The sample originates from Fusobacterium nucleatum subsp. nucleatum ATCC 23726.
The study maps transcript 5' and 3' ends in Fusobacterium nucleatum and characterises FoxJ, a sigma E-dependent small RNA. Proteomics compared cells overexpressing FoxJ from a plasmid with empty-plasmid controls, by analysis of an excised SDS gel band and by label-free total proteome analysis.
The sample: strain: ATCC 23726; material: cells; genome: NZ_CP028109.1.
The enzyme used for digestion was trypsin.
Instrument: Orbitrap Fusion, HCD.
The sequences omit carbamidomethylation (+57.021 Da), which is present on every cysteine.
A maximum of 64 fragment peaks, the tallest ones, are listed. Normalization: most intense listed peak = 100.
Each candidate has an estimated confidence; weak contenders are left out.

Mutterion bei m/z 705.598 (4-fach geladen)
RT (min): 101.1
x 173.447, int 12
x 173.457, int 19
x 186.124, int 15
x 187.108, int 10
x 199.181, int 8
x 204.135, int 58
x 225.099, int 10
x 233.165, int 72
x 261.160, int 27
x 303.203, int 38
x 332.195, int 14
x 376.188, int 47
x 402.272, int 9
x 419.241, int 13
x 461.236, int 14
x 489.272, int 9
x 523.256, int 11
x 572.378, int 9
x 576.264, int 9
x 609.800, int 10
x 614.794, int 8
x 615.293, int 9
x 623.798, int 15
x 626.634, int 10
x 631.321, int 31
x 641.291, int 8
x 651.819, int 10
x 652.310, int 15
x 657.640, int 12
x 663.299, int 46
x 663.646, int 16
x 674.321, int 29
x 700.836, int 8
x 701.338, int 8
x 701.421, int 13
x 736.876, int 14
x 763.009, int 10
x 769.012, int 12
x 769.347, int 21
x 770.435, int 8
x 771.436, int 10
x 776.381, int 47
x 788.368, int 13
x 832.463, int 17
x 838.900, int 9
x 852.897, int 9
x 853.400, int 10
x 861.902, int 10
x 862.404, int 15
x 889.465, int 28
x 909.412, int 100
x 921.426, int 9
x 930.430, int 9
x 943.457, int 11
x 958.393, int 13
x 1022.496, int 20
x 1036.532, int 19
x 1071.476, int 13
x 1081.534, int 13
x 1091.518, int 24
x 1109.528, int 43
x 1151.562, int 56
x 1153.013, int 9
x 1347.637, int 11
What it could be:
  VYRPDYDISHTPMFHQMEGLVVGK (0.99)
Bonds covered: 17 of 23; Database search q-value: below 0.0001; Taxon: Fusobacterium nucleatum; Observed mass: 2818.363 Da; Order not shown by the fragments: V1-R3, P4-D5, Y6-D7, P12-M13, G23-K24
Labelled peaks:
ion	m/z
b7+	909.412
y2+	204.135
b6-H2O+	776.381
b9+	1109.528
y3+	303.203
b5+	631.321
b11++	674.321
b9-H2O+	1091.518
b19+++ M+1	769.347
b8+	1022.496
y8+	832.463
b10++	623.798
b14++ M+1	862.404
y2-H2O+	186.124
y13++	736.876
a9+	1081.534
y7+	701.421
b3+	419.241
b13++	788.368
b19+++	769.012
b11+	1347.637
int(SH)	225.099
b14-H2O++ M+1	853.400
y2-NH3+	187.108
b14++	861.902
y4+	402.272
b15-H2O++	921.426
y6+	572.378
b10-H2O++ M+1	615.293
b19++	1153.013
b14-H2O++	852.897
b15++	930.430
b10-H2O++	614.794
prec-NH3++++	701.338
int(PMFHQ)	641.291